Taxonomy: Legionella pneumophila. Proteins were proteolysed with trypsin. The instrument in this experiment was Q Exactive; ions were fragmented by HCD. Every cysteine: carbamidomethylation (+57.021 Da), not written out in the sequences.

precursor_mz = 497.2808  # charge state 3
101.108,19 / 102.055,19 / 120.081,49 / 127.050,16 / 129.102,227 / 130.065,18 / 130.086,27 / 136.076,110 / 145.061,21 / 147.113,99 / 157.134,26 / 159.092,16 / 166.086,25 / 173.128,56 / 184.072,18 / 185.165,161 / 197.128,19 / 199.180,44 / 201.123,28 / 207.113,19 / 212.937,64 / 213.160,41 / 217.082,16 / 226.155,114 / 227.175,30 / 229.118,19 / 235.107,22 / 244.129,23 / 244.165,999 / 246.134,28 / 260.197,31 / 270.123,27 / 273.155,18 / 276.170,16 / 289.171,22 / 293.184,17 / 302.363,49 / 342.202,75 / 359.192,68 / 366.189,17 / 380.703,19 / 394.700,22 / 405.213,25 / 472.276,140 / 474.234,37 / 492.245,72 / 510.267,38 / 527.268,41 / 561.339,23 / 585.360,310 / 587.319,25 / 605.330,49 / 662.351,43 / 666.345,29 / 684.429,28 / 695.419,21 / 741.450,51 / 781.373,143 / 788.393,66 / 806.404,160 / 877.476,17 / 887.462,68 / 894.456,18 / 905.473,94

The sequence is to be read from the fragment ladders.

Charge 3+ and m/z 497.2808 put the neutral mass of the precursor at 1488.821 Da.

From a start of water plus a proton (19.018), the y ions read from the C-terminal end:
y1 147.113: +128.095 = K
y2 244.165: +97.052 = P
y3 359.192: +115.027 = D
y4 472.276: +113.084 = L/I
y5 585.360: +113.084 = L/I
y6 684.429: +99.069 = V
y7 741.450: +57.021 = G
Between the last y ion and the whole peptide (MH+): 748.38 = unidentified residues

Series: b; read from: N-terminus; start: a proton (1.007):
b2 276.170: +275.163 = possibly F + K
b3 405.213: +129.043 = E
b4 492.245: +87.032 = S
b5 605.330: +113.085 = L/I
b6 662.351: +57.021 = G
b8 806.404: +144.053 = possibly G + S
b9 905.473: +99.069 = V

Across the two ladders, b 662.351 to the complement of y 741.450: 87.03 = S

Reading, N- to C-terminus: [275.163 Da]ESLGSGVLLDPK (unresolved stretches are given as masses). L = Leu or Ile.

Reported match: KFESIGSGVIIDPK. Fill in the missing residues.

The gap of 275.163 is KF, calculated 275.163.
Its calculated mass is 1488.819 Da, and the precursor gives 1488.821.

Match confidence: 99%
Matched peaks: 101.108 is a1, 102.055 is Imm-E, 120.081 is Imm-F, 127.050 is internal-GS-H2O, 129.102 is y1-H2O, 130.086 is y1-NH3, 145.061 is internal-GS, 147.113 is y1, 173.128 is internal-SI-CO, 185.165 is internal-VI-CO, 199.180 is internal-II-CO, 201.123 is internal-SI, 213.160 is internal-VI, 217.082 is internal-ES, 226.155 is y2-H2O, 227.175 is internal-II, 229.118 is internal-ID, 244.129 is internal-SGV, 244.165 is y2, 276.170 is b2, 293.184 is y5 2+, 342.202 is internal-IID, 359.192 is y3, 366.189 is b7-H2O 2+, 394.700 is b8-H2O 2+, 405.213 is b3, 472.276 is y4, 474.234 is b4-H2O, 492.245 is b4, 585.360 is y5, 587.319 is b5-H2O, 605.330 is b5, 662.351 is b6, 684.429 is y6, 741.450 is y7, 788.393 is b8-H2O, 806.404 is b8, 877.476 is a9, 887.462 is b9-H2O, 905.473 is b9